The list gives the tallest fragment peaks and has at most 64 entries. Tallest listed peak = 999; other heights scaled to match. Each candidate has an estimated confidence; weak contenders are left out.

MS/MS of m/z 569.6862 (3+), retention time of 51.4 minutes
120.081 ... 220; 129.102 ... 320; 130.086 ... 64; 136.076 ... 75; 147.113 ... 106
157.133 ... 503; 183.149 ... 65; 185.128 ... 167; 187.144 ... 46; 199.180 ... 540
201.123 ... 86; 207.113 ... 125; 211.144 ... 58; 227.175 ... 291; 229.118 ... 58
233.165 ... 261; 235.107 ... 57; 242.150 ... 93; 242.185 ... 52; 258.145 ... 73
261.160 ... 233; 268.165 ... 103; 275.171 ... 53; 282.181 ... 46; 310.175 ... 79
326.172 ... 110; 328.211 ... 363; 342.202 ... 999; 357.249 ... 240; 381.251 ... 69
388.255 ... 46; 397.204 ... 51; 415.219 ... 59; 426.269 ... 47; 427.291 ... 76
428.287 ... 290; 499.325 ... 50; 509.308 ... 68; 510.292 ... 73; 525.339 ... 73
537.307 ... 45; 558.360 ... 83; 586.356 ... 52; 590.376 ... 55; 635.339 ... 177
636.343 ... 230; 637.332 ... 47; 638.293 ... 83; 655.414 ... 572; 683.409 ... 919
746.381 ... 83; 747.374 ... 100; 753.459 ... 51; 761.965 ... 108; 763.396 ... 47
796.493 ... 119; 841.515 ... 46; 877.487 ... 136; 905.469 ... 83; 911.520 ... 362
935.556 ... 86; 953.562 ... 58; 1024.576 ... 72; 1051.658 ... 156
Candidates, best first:
  AIETIKPISVPGLLQK 0.99
Modified residues: none | Error: +1.5 ppm | Bond coverage: 11 of 15 | Protein match: long-chain-fatty-acid--CoA ligase (PSYICH_LOCUS13711, A0A9P0D114) | Taxon: Psylliodes chrysocephalus
Annotation:
y1 147.113
y2 275.171
y3 388.255
y5 558.360
y6 655.414
y6++ 328.211
y8 841.515
y10 1051.658
y11++ 590.376
y14++ 761.965
b2 185.128
b4 415.219
b9 953.562
y1-H2O 129.102
y1-NH3 130.086
y2-NH3 258.145
b4-H2O 397.204
b5-H2O 510.292
b9-H2O 935.556
a2 157.133
int PGL 268.165
int PGLL 381.251
int KPIS 426.269
int PGLLQ 509.308

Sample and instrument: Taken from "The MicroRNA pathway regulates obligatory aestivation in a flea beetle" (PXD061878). Sample organism: Psylliodes chrysocephalus. Conditions of this sample: material: whole body, adult females (pool of 4). Proteolysis: trypsin. The mass spectrometer used was Q Exactive, with HCD as the fragmentation method.